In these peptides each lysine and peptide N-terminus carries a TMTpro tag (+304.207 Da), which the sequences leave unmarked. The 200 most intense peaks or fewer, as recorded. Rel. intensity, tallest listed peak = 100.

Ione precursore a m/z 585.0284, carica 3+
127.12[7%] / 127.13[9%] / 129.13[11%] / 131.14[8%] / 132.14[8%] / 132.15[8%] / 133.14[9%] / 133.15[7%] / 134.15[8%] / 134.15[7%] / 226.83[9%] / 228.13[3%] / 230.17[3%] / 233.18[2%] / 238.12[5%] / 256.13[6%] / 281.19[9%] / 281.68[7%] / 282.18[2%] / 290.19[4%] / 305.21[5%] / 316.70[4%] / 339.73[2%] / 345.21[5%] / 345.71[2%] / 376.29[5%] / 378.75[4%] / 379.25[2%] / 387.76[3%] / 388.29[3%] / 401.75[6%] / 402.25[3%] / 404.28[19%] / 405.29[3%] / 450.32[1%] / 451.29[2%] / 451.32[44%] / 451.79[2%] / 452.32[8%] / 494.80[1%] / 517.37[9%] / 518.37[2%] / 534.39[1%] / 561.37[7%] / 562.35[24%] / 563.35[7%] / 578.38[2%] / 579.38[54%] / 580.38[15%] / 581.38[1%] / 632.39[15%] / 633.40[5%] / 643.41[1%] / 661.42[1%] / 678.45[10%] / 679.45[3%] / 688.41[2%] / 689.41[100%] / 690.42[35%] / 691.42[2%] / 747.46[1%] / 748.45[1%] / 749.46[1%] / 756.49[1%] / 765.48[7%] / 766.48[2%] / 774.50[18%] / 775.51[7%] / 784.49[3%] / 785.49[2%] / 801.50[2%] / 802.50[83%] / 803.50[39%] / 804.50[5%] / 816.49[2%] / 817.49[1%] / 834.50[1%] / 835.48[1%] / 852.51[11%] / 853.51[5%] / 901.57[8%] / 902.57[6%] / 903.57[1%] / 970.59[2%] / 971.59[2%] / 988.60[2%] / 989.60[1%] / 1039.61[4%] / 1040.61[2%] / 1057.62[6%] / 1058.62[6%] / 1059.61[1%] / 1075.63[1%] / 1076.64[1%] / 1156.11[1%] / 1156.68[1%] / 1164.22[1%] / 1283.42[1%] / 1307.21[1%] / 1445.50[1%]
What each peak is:
* 689.41 = b4
* 802.50 = b5
* 579.38 = y2
* 451.32 = y1
* 803.50 = b5 isotope
* 690.42 = b4 isotope
* 562.35 = y2-NH3
* 404.28 = b1
* 774.50 = a5
* 632.39 = b3
* 580.38 = y2 isotope
* 129.13 = reporter
* 852.51 = y5
* 678.45 = y3
* 517.37 = b2
* 127.13 = reporter
* 133.14 = reporter
* 131.14 = reporter
* 132.14 = reporter
* 132.15 = reporter
* 452.32 = y1 isotope
* 134.15 = reporter
* 901.57 = b6
* 281.68 = y2-NH3²⁺
* 765.48 = y4
* 127.12 = reporter
* 561.37 = y2-H2O
* 563.35 = y2-NH3 isotope
* 775.51 = a5 isotope
* 133.15 = reporter
* 134.15 = reporter
* 1058.62 = b8-H2O isotope
* 1057.62 = b8-H2O
* 902.57 = b6 isotope
* 305.21 = tag ion
* 853.51 = y5 isotope
* 376.29 = a1
* 633.40 = b3 isotope
* 804.50 = b5 2nd isotope
* 290.19 = y2²⁺
* 679.45 = y3 isotope
* 784.49 = b5-H2O
* 405.29 = b1 isotope
* 228.13 = int. VQ
* 766.48 = y4 isotope
* 970.59 = b7-H2O
* 691.42 = b4 2nd isotope
* 282.18 = y2-NH3²⁺ isotope
* 988.60 = b7
* 339.73 = y3²⁺
* 971.59 = b7-H2O isotope
* 785.49 = b5-H2O isotope
* 518.37 = b2 isotope
* 661.42 = y3-NH3
* 989.60 = b7 isotope
* 747.46 = y4-H2O
* 581.38 = y2 2nd isotope
* 835.48 = y5-NH3
* 748.45 = y4-NH3
* 834.50 = y5-H2O
* 749.46 = y4-NH3 isotope
* 903.57 = b6 2nd isotope
* 1076.64 = b8 isotope
* 1075.63 = b8
Rank 1: VLDGIVSSVQK (almost certain)
Mods: only the fixed ones; Molecular formula: C66[13C]14H139N15[15N]4O23; Monoisotopic mass: 1752.0642 Da; Backbone bonds with an ion: 10 of 10; Species: Bdellovibrio bacteriovorus; Observed mass: 1752.063 Da

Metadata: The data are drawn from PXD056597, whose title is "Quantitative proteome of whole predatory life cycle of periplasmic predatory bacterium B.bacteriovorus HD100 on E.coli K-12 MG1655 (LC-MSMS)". The sample was sourced from Bdellovibrio bacteriovorus HD100. The sample: strain: HD100 and K-12 MG1655; material: cell pellet; genotype: wild type; medium: Ca/HEPES buffer. Cleavage enzyme: trypsin. Recorded on Orbitrap Fusion Lumos.